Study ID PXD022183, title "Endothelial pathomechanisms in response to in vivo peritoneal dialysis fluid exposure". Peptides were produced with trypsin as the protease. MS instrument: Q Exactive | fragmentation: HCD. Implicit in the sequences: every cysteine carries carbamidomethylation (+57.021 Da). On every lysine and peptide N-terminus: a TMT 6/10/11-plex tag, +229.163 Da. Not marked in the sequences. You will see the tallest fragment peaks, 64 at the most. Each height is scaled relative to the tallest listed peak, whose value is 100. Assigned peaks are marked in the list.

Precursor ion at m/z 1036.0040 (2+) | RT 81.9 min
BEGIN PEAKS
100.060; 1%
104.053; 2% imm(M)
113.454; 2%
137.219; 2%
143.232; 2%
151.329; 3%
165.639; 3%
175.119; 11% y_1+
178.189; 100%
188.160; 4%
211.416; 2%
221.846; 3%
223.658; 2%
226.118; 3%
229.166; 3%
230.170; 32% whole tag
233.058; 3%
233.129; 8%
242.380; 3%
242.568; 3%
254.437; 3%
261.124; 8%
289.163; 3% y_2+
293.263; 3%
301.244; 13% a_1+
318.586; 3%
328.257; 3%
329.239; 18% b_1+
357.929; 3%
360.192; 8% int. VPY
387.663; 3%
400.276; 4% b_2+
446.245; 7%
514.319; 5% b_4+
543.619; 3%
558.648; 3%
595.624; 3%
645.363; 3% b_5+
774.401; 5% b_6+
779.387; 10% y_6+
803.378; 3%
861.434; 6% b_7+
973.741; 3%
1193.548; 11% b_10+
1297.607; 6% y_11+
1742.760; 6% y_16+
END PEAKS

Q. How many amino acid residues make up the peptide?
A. Its length is 17 residues.

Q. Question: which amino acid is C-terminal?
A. Residue: arginine (R).

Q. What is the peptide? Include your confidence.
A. VAGGMESMSNVPYVMNR (0.99)

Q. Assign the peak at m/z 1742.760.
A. Peak m/z 1742.760 -> y_16+: the last 16 residues (AGGMESMSNVPYVMNR), charge 1+.